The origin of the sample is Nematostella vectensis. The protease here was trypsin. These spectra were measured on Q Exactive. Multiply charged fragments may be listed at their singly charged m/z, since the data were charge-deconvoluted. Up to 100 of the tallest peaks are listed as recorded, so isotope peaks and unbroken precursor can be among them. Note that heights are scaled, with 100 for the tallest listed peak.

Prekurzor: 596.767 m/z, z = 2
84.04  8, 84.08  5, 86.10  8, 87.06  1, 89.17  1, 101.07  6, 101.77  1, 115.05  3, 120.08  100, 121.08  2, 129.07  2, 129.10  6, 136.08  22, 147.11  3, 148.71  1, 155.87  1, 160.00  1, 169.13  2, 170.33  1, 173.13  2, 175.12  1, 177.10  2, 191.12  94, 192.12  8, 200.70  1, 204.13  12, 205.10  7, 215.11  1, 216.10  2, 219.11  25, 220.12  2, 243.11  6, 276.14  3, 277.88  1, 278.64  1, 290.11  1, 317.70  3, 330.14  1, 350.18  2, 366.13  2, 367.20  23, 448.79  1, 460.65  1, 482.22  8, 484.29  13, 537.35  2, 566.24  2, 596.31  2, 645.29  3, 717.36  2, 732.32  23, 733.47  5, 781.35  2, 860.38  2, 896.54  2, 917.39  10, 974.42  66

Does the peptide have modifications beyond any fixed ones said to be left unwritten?
No.

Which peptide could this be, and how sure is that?
#1 AFGGQSYDYGK [0.99]

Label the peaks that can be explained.
147.11 [y1]; 204.13 [y2]; 367.20 [y3]; 482.22 [y4]; 645.29 [y5]; 732.32 [y6]; 860.38 [y7]; 917.39 [y8]; 974.42 [y9]; 219.11 [b2]; 276.14 [b3]; 129.10 [y1-H2O]; 191.12 [a2]; 87.06 [GG-CO internal]; 115.05 [GG internal]; 177.10 [FG-CO internal]; 205.10 [FG internal]; 216.10 [QS internal]; 243.11 [GGQ internal]; 330.14 [GGQS internal]; 366.13 [SYD internal]; 84.04 [Imm-Q-NH3]; 84.08 [Imm-K-NH3]; 101.07 [Imm-Q]; 120.08 [Imm-F]; 136.08 [Imm-Y]; 121.08 [Imm-F 13C]; 192.12 [a2 13C]; 220.12 [b2 13C]

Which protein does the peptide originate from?
succinate dehydrogenase (NEMVEDRAFT_v1g113343, A7SCJ3), residues 146 to 156.